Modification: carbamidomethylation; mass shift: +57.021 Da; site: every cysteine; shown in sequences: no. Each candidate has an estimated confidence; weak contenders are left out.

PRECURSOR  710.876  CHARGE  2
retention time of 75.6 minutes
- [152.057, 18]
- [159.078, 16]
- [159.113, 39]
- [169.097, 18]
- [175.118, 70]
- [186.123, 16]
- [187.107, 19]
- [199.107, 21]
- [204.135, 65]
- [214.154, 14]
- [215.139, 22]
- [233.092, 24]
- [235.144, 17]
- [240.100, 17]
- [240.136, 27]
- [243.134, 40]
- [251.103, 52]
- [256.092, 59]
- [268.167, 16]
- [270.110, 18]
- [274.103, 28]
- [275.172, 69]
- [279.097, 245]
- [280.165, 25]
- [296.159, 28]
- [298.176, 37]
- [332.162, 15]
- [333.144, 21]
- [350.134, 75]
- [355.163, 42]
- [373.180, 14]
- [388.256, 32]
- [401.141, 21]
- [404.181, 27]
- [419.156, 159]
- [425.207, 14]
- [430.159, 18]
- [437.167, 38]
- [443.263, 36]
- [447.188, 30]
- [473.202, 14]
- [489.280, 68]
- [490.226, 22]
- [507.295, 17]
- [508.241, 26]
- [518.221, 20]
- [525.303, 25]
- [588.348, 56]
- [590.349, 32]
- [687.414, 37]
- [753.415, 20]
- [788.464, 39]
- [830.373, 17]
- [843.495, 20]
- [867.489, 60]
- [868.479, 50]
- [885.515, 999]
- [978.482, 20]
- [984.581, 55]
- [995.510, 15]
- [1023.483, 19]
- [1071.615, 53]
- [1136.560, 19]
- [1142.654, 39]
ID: YDASVPTVVGAVSR
Probability correct: 99%
Formula: C62H101N17O21
Intensity explained: 72%
Backbone bonds with an ion: 9 of 13
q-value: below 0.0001
Protein match: 5-methyltetrahydropteroyltriglutamate-homocysteine methyltransferase (metE, Q1LD42)
Position in protein: 94-107
Protein's organism: Cupriavidus metallidurans
Measured neutral mass: 1419.737 Da
Residues the ladder does not order: Y1-D2, G10-S13
Annotation: 885.515 [y9], 279.097 [b2], 419.156 [b4-18], 350.134 [b3], 175.118 [y1], 489.280 [y5], 256.092 [int. DAS-18], 588.348 [y6], 984.581 [y10], 1071.615 [y11], 251.103 [a2], 868.479 [y9-17], 788.464 [y8], 1142.654 [y12], 159.113 [int. SV-28], 437.167 [b4], 687.414 [y7], 298.176 [int. VPT], 443.263 [y9^2], 274.103 [int. DAS], 525.303 [int. PTVVGA], 280.165 [int. VPT-18], 199.107 [int. PT], 518.221 [b5-18], 187.107 [int. SV], 169.097 [int. SV-18], 159.078 [int. AS]

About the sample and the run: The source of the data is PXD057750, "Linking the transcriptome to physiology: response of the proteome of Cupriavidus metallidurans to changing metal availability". This one is from Cupriavidus metallidurans CH34. Sample conditions: medium: Tris-buffered mineral salt medium with sodium gluconate. The peptides come from proteins digested with trypsin. Data were collected with HCD fragmentation on Orbitrap Exploris 480.